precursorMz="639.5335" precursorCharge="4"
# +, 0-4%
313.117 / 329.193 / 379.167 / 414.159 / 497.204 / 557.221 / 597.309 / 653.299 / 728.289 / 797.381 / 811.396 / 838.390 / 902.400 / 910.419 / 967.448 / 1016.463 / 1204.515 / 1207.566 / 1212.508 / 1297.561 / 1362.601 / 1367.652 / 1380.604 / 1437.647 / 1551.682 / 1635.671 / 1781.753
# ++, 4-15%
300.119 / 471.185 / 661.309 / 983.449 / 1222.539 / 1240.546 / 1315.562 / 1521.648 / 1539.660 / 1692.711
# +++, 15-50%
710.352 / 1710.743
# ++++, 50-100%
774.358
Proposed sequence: GDTGP(ox)AGPKGEP(ox)GSP(ox)GENGAP(ox)GQM(ox)GPR, probability 30%; alternatively GDTGPAGP(ox)KGEP(ox)GSP(ox)GENGAP(ox)GQM(ox)GPR, probability 10%
Observed mass: 2554.105 Da
Annotation for the first candidate: 300.119 [internal GEP(ox)], 313.117 [b4-18], 329.193 [y3], 379.167 [y7-17^2], 471.185 [internal P(ox)GENG], 497.204 [b6-18], 557.221 [internal P(ox)GSP(ox)GE], 597.309 [y6-64], 661.309 [y6], 774.358 [y7], 797.381 [b9], 902.400 [y9], 983.449 [b11], 1016.463 [y10], 1222.539 [b14-18], 1240.546 [b14], 1297.561 [y13-18], 1315.562 [y13], 1521.648 [b17-18], 1539.660 [b17], 1635.671 [b18-18], 1692.711 [b19-18], 1710.743 [b19], 1781.753 [b20]

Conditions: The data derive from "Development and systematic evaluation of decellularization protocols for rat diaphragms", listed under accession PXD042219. Organism: Rattus norvegicus. The study compares decellularization protocols for rat diaphragms using 1% or 0.1% sodium dodecyl sulfate or 4% sodium deoxycholate, applied by orbital shaking or retrograde perfusion through the vena cava. Decellularized matrices were assessed by DNA quantification, biomechanics, histology, electron microscopy and proteomics. Peptides were generated by digestion with trypsin. For these measurements the instrument was impact II.